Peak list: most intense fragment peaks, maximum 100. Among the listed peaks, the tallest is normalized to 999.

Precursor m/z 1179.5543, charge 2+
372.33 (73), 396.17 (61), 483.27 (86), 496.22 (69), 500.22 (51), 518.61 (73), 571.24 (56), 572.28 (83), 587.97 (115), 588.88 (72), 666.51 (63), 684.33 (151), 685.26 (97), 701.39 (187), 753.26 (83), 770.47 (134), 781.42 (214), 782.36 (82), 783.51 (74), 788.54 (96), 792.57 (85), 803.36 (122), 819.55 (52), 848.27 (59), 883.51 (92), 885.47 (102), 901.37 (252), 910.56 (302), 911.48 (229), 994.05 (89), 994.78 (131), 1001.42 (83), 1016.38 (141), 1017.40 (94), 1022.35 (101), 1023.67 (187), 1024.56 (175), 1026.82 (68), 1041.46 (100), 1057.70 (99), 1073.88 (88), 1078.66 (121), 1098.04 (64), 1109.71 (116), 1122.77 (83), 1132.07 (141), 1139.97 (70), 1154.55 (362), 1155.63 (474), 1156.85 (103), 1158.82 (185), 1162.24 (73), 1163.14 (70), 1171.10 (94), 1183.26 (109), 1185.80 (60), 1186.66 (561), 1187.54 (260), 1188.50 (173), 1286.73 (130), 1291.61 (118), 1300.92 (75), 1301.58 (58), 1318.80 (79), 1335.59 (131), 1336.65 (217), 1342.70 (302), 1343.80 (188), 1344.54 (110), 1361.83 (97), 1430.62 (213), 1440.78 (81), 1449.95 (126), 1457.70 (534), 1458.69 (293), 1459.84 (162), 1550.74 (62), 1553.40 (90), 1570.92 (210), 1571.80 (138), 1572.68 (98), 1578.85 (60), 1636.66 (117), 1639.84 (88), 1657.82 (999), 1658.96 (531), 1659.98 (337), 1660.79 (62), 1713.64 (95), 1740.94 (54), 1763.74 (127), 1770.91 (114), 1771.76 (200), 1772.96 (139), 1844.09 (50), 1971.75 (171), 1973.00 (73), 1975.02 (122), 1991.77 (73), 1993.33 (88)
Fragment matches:
  496.22 y4
  666.51 y6
  781.42 y7
  910.56 y8
  1023.67 y9
  1186.66 y10
  1342.70 y12
  1457.70 y13
  1570.92 y14
  1657.82 y15
  1770.91 y16
  1122.77 y21 2+
  701.39 b7
  788.54 b8
  901.37 b9
  1016.38 b10
  1335.59 b13
  1763.74 b17
  1639.84 y15-H2O
  500.22 b5-NH3
  571.24 b6-NH3
  684.33 b7-NH3
  770.47 b8-H2O
  883.51 b9-H2O
  1154.55 b12-H2O
  1155.63 b12-NH3
  1975.02 b19-NH3
  782.36 y7 iso1
  1017.40 b10 iso1
  1187.54 y10 iso1
  1343.80 y12 iso1
  1458.69 y13 iso1
  1571.80 y14 iso1
  1658.96 y15 iso1
Sequence: NASDEAISLDGVYIEDAVEGYK (confident)
PTMs: none
Monoisotopic mass: 2357.0911 Da
Explained intensity: 52%
Cleavages seen: 13 of 21
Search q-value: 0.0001
From protein: Siphovirus-type tail component C-terminal domain-containing protein (B2M23_11385, A0AAC9QUV5)
Location: 6-27

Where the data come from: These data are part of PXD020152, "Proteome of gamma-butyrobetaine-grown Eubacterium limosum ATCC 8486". Sampled organism(s): Eubacterium limosum. Recorded for this sample: strain: ATCC 8486; genome: CP019962.1; material: cells; treatment: gamma-butyrobetaine as growth substrate; dose: 50 mM; medium: defined anaerobic low salt medium. Digestion: trypsin. Run on Orbitrap Fusion. Fragment tolerance: 0.5 m/z.